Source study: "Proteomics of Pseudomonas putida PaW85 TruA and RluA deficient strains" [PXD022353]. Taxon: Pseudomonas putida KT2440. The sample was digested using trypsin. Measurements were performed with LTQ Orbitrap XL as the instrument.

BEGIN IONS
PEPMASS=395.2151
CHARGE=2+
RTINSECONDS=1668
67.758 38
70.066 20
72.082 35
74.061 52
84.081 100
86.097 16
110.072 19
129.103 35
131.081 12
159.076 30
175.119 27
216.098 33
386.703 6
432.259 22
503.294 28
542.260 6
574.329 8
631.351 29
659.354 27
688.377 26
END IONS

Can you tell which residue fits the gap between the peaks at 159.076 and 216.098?
The difference is 57.022, which corresponds to glycine (G), residue mass 57.021.

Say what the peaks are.
  175.12 y1 +R
  432.26 y4 +SVA
  503.29 y5 +A
  574.33 y6 +A
  631.35 y7 +G
  688.38 y8 +G
  159.08 b2 +TG
  216.10 b3 +G
  74.06 a1
  131.08 a2
  386.70 precursor-NH3++
  72.08 immonium V

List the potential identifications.
TGGAASVAR (confidence 99%)